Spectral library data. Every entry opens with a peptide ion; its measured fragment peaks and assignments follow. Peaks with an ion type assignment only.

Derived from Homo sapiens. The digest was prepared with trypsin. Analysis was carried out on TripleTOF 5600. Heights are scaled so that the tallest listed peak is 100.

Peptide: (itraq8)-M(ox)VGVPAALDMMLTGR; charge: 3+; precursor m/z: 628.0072
<peaks>
175.119 (35.6) y1+
215.129 (23.7) y4-NH3++
305.209 (45.1) intact tag
316.168 (15.8) y3-NH3+
452.251 (43.2) b1+
544.338 (31.8) b3-CH4SO+
577.306 (27.7) y5+
608.334 (67.9) b3+
707.402 (100.0) b4+
811.497 (15.8) b6-CH4SO+
823.379 (59.8) y7+
875.498 (21.0) b6+
936.458 (7.9) y8+
1007.502 (11.9) y9+
1078.536 (8.8) y10+
1175.583 (20.0) y11+
</peaks>
Reliability: fairly high

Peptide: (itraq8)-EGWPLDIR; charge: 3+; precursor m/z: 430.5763
<peaks>
159.091 (96.5) imm. W
175.120 (23.6) y1+
271.177 (9.0) y2-NH3+
288.204 (100.0) y2+
305.214 (16.1) intact tag
403.230 (9.0) y3+
434.253 (34.8) b1+
491.272 (65.5) b2+
516.309 (9.1) y4+
596.345 (3.9) y5-NH3+
613.367 (55.6) y5+
649.365 (14.3) a3+
</peaks>
Reliability: high

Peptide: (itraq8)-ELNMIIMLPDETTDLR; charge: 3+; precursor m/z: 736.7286
<peaks>
288.203 (75.1) y2+
305.215 (24.8) intact tag
434.257 (37.2) b1+
605.334 (18.6) y5+
661.388 (88.8) b3+
734.369 (18.6) y6+
792.426 (87.3) b4+
946.449 (100.0) y8+
1190.584 (18.6) y10+
</peaks>
Reliability: fairly high

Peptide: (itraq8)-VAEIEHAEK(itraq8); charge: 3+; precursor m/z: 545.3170
<peaks>
110.072 (98.5) imm. H
181.108 (10.8) int(HA-CO)
209.105 (9.9) int(HA)
305.213 (38.1) intact tag
320.138 (7.2) int(EHA-H2O)
338.147 (6.6) int(EHA)
376.288 (13.3) a1+
404.279 (82.2) b1+
451.319 (52.4) y1+
475.317 (34.0) b2+
492.286 (14.9) b6++
576.367 (9.1) a3+
580.360 (28.9) y2+
604.362 (100.0) b3+
651.402 (36.5) y3+
717.437 (29.9) b4+
788.458 (8.4) y4+
846.492 (52.4) b5+
1054.576 (8.3) b7+
1183.606 (5.8) b8+
1633.943 (63.3) precursor+
</peaks>
Reliability: high